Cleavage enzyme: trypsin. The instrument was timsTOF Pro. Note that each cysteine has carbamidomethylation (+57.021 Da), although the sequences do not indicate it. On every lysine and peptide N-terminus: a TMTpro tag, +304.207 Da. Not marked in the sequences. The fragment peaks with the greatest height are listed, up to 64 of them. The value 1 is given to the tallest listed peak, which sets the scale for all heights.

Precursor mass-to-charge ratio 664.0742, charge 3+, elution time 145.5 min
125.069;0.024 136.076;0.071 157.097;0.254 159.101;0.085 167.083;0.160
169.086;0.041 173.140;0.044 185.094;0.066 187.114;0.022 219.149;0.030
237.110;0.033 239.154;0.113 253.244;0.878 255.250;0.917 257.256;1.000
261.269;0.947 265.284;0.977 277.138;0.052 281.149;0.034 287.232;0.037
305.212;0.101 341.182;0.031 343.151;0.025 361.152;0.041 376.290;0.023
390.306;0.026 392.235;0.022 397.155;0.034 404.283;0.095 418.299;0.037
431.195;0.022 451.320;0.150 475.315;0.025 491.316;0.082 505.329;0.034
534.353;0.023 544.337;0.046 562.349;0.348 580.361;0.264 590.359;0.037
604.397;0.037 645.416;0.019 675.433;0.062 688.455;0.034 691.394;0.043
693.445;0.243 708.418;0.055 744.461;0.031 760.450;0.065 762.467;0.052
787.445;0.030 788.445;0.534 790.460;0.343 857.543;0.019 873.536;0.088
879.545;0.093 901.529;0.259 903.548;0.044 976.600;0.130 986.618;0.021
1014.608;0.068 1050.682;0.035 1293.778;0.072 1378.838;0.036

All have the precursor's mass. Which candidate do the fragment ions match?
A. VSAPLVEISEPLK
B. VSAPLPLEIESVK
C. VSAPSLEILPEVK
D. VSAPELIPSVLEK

Choice D (VSAPELIPSVLEK).

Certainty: very strong, 99%
Labelled peaks: whole tag 305.212, a1 376.290, b1 404.283, y1 451.320, b2 491.316, a3 534.353, b3-H2O 544.337, b3 562.349, y2 580.361, y3-H2O 675.433, y3 693.445, a5 760.450, b5 788.445, a6 873.536, y5 879.545, b6 901.529, y6 976.600, a7 986.618, b7 1014.608